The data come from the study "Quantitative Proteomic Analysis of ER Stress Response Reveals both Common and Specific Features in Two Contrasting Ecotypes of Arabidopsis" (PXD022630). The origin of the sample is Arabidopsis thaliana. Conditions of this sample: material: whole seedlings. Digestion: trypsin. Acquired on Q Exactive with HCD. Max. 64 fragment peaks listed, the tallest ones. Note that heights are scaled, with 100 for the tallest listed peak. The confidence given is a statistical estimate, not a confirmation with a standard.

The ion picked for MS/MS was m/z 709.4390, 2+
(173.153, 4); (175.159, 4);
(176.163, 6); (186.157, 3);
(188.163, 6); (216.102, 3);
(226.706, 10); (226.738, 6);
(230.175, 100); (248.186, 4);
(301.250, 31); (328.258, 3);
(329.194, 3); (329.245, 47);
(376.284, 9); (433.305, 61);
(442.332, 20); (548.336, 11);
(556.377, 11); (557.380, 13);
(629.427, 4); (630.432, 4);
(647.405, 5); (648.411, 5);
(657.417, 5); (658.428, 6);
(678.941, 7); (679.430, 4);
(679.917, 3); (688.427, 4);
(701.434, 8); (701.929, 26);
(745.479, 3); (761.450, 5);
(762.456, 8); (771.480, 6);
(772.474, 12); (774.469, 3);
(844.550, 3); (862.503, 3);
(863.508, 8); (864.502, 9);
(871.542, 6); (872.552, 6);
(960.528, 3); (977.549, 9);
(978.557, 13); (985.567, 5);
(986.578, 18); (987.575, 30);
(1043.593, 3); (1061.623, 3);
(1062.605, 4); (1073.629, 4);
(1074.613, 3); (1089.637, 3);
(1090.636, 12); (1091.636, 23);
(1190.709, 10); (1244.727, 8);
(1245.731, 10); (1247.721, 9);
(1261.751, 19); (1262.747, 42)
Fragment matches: 376.284 -> y1+, 433.305 -> y2+, 548.336 -> y3+, 647.405 -> y4+, 761.450 -> y5+, 862.503 -> y6+, 1089.637 -> y8+, 329.245 -> b1+, 442.332 -> b2+, 556.377 -> b3+, 771.480 -> b5+, 985.567 -> b7+, 301.250 -> a1+, 329.194 -> internal-LNT, 230.175 -> whole tag
Peptide candidates: {"(tmt)-VLNTNVDGK(tmt)": "confident"}
PTMs: a TMT 6/10/11-plex tag on the N-terminus and a TMT 6/10/11-plex tag on K9; Precursor error: +20.6 ppm; Share of listed intensity explained: 43%; Bonds covered: 8 of 8; Observed mass: 1416.863 Da